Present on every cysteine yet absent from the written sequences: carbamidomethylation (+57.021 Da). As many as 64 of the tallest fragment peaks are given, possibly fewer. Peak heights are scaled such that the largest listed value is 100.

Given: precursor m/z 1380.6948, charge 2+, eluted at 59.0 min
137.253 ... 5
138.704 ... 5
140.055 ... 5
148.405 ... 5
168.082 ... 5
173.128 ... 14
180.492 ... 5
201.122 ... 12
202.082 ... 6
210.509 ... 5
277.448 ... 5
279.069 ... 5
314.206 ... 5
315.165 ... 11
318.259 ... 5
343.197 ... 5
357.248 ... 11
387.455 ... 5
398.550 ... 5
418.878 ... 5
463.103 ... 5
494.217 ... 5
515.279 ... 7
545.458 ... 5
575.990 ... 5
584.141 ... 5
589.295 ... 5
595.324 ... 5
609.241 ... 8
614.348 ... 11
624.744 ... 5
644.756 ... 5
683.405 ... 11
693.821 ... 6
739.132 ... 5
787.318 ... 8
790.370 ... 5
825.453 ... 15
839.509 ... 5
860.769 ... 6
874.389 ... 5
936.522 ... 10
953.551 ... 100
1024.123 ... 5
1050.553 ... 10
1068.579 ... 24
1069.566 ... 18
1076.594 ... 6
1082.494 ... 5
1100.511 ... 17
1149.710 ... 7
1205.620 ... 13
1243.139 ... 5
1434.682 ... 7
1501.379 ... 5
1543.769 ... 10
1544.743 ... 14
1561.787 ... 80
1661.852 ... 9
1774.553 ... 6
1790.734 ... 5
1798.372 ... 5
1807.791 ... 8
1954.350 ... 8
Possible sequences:
- SLLSNVEGDNAVPMQHN(+0.98)NRPTQPLK - 98%
Formula: C116H190N36O40S
Precursor mass error: +3.2 ppm
Matched intensity: 61%
Bond coverage: 12 of 24
From protein: Carbonic anhydrase 1 (CA1, P00915)
Position in protein: 229-253
Protein's organism: Homo sapiens
Neutral mass: 2759.375 Da
Residues the ladder does not order: S1-L2, S4-N5, E7-A11, P13-Q15, P20-Q22, P23-K25
Identified fragments: 173.128 [a2], 201.122 [b2], 202.082 [int SN], 314.206 [b3], 315.165 [int LSN], 357.248 [y3], 494.217 [int PMQH], 515.279 [b5], 609.241 [int PMQHN(+0.98)], 614.348 [b6], 683.405 [y6], 839.509 [y7], 936.522 [y8-17], 953.551 [y8], 1050.553 [y9-18], 1068.579 [y9], 1082.494 [b11-18], 1100.511 [b11], 1205.620 [y10], 1543.769 [y13-18], 1544.743 [y13-17], 1561.787 [y13]

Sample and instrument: The sample comes from Homo sapiens. Proteolytic enzyme: trypsin. MS/MS fragmentation: HCD.